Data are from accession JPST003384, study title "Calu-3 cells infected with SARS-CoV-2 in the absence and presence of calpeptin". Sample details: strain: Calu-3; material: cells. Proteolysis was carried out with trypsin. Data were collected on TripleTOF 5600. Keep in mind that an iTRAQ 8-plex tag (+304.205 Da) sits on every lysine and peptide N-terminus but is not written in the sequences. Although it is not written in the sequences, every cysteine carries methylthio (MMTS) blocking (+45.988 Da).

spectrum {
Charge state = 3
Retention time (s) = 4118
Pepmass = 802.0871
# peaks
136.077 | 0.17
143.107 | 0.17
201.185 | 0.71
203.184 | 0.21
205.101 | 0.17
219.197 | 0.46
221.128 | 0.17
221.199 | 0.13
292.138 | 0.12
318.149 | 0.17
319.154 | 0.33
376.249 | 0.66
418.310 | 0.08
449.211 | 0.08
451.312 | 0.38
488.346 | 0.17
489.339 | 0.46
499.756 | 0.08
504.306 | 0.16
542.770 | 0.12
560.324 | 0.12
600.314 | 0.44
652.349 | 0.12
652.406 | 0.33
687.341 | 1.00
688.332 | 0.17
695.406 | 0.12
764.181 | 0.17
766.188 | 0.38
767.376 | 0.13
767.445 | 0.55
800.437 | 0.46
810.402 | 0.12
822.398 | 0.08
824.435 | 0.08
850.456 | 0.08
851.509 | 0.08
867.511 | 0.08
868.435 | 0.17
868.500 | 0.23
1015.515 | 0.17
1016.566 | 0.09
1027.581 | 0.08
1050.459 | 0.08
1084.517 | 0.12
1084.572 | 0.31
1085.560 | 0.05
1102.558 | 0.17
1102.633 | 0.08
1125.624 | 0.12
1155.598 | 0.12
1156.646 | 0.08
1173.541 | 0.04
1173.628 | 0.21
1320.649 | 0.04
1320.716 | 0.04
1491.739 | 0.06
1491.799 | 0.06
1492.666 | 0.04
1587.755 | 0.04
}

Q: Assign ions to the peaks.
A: 451.312 [y1], 600.314 [y2], 687.341 [y3], 800.437 [y4], 1084.572 [y7], 376.249 [b1], 489.339 [b2], 652.406 [b3], 1102.558 [b7], 1173.628 [b8], 1491.739 [b11], 810.402 [y12-H2O++], 868.435 [y13-NH3++], 850.456 [b5-H2O], 1155.598 [b8-H2O], 136.077 [Y immonium]

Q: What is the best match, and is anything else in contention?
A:
#1 ALYDTFSAFGNILSCK [near certain]